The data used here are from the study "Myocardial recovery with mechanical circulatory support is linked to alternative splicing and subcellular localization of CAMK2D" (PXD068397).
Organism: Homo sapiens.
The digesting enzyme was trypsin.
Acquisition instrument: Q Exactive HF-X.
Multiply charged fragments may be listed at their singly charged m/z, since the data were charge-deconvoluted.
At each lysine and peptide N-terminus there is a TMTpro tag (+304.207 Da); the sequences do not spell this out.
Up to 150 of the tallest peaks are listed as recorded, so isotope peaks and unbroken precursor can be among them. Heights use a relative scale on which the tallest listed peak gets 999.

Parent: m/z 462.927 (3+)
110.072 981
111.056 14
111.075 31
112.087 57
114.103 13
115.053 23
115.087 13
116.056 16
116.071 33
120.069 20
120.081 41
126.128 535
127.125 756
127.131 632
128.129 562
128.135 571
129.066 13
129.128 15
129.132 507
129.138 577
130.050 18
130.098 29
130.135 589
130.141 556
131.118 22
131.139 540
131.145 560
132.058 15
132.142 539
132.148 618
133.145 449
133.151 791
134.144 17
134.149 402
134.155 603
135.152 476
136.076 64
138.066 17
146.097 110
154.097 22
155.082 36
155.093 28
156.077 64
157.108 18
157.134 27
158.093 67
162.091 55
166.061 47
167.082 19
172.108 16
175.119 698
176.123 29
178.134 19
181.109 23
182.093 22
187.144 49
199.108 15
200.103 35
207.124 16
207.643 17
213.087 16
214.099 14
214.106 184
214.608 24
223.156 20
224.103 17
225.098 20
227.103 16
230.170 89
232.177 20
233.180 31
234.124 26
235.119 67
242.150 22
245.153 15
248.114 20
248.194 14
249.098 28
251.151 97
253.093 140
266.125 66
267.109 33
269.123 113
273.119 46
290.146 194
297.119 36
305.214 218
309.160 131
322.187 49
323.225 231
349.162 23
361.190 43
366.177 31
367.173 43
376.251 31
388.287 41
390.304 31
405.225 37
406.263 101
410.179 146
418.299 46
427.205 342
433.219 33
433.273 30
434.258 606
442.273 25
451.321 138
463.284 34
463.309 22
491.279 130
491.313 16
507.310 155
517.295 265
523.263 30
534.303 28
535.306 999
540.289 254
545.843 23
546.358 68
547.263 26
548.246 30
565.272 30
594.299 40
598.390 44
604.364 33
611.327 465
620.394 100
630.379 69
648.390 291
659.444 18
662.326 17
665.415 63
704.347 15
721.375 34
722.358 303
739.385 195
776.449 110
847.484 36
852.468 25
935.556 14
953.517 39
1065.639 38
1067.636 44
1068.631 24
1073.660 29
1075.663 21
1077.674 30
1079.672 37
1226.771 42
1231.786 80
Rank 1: ETLQALHDR (confidence 99%)
Mods: only the fixed ones
Cleavages seen: 8 of 8
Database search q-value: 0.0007
Taxon: Homo sapiens
Residues whose order the peaks leave open: none
Annotation:
* 175.12 = y(1)
* 290.15 = y(2)
* 427.21 = y(3)
* 214.11 = y(3)++
* 540.29 = y(4)
* 611.33 = y(5)
* 739.39 = y(6)
* 852.47 = y(7)
* 953.52 = y(8)
* 434.26 = b(1)
* 535.31 = b(2)
* 648.39 = b(3)
* 776.45 = b(4)
* 847.48 = b(5)
* 157.11 = y(1)-H2O
* 158.09 = y(1)-NH3
* 273.12 = y(2)-NH3
* 410.18 = y(3)-NH3
* 523.26 = y(4)-NH3
* 594.30 = y(5)-NH3
* 721.38 = y(6)-H2O
* 722.36 = y(6)-NH3
* 361.19 = y(6)-H2O++
* 517.30 = b(2)-H2O
* 630.38 = b(3)-H2O
* 406.26 = a(1)
* 507.31 = a(2)
* 620.39 = a(3)
* 172.11 = int QA-CO
* 200.10 = int QA
* 223.16 = int LH-CO
* 225.10 = int HD-CO
* 242.15 = int LQ
* 251.15 = int LH
* 253.09 = int HD
* 322.19 = int ALH
* 366.18 = int LHD
* 110.07 = immonium H
* 112.09 = immonium R-NH3
* 305.21 = whole tag
* 126.13 = reporter ion
* 127.13 = reporter ion
* 127.13 = reporter ion
* 128.13 = reporter ion
* 128.14 = reporter ion
* 129.13 = reporter ion
* 129.13 = reporter ion
* 129.14 = reporter ion
* 130.14 = reporter ion
* 130.14 = reporter ion
* 131.14 = reporter ion
* 131.15 = reporter ion
* 132.14 = reporter ion
* 132.15 = reporter ion
* 133.15 = reporter ion
* 133.15 = reporter ion
* 134.14 = reporter ion
* 134.15 = reporter ion
* 134.16 = reporter ion
* 135.15 = reporter ion
* 111.08 = immonium H 13C
* 176.12 = y(1) 13C
* 214.61 = y(3)++ 13C